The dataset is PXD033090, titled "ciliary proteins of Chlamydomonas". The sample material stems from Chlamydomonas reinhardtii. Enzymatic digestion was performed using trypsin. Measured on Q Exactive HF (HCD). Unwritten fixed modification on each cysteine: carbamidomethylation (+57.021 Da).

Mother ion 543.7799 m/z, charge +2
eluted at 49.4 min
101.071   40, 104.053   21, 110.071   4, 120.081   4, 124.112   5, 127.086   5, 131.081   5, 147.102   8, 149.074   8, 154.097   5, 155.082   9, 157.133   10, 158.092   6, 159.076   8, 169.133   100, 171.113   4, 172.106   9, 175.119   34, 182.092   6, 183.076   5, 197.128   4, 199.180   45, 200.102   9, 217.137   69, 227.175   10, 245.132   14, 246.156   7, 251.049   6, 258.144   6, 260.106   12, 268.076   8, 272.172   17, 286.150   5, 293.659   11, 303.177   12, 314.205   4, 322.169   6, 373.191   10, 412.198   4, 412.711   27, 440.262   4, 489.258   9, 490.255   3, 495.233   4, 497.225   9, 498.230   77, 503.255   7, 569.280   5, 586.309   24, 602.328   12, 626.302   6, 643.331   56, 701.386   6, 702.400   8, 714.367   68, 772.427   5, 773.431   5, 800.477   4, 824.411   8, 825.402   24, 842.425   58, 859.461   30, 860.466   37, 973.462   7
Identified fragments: 175.119: y1 +R | 303.177: y2 +Q | 489.258: y3 +W | 586.309: y4 +P | 293.659: y4²⁺ | 643.331: y5 +G | 322.169: y5²⁺ | 714.367: y6 +A | 842.425: y7 +Q | 973.462: y8 +M | 245.132: b2 +LM | 373.191: b3 +Q | 158.092: y1-NH3 | 286.150: y2-NH3 | 569.280: y4-NH3 | 626.302: y5-NH3 | 825.402: y7-NH3 | 217.137: a2 | 127.086: int(GP-CO) | 155.082: int(GP) | 172.106: int(QA-CO) | 200.102: int(QA) | 260.106: int(MQ) | 412.198: int(PWQ) | 101.071: Imm-Q | 104.053: Imm-M
First choice: LMQAGPWQR, 99%
Modifications: none
Monoisotopic mass: 1085.5440 Da
Mass error: +1.1 ppm
Share of listed intensity explained: 50%
Bonds covered: 8 of 8
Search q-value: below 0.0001
Protein: Central apparatus associated protein C1a-86 (CHLRE_02g112100v5, Q45QX3)
Protein positions: 78-86
Protein's organism: Chlamydomonas reinhardtii
Order taken from the database: none